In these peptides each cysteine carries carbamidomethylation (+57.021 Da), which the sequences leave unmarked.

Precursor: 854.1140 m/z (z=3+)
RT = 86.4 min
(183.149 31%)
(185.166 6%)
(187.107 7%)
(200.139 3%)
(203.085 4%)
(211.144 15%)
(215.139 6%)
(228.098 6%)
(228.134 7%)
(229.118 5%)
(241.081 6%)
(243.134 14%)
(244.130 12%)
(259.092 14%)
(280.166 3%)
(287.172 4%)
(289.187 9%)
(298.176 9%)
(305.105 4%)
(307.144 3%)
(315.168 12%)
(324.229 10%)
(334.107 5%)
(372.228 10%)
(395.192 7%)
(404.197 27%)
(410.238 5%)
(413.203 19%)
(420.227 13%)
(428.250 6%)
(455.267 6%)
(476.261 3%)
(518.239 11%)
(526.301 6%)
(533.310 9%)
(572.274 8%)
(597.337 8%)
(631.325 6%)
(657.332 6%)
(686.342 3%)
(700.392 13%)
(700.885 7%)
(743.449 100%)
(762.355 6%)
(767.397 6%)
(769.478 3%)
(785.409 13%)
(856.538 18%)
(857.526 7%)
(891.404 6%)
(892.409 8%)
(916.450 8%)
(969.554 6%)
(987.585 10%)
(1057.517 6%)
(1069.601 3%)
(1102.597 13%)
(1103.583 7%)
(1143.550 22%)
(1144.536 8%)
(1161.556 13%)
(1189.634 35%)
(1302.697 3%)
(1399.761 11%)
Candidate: SVGALGSNVMTGSPISDMIPILMAAK
How sure: 0.99
Chemical formula: C110H190N28O35S3; Theoretical neutral mass: 2559.3111 Da; Precursor mass error: +3.6 ppm; Intensity explained: 71%; Backbone bonds with an ion: 17 of 25; Stretches of unproven order: S1-V2, G6-N8, T11-S13, P20-I21, A24-K26
Fragment matches:
ion	m/z
y3	289.187
y4	420.227
y5	533.310
y7	743.449
y7 2+	372.228
y8	856.538
y9	987.585
y10	1102.597
y11	1189.634
y12	1302.697
y13	1399.761
y13 2+	700.392
b2	187.107
b3	244.130
b4	315.168
b5	428.250
b8	686.342
b9	785.409
b10	916.450
b13	1161.556
y2-H2O	200.139
b5-H2O	410.238
b9-H2O	767.397
b13-H2O	1143.550
b13-NH3	1144.536
a4	287.172
internal PI-CO	183.149
internal MA	203.085
internal PI	211.144
internal VGA	228.134
internal SPI-H2O	280.166
internal SPI	298.176
internal IPI	324.229
internal SDM	334.107
internal PISD	413.203
internal MIPI	455.267
internal PILMA	526.301

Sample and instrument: Sampled organism(s): Psylliodes chrysocephalus. Recorded for this sample: material: whole body, adult females (pool of 4). The proteins had been digested by trypsin. Spectra from Q Exactive, fragmentation method HCD.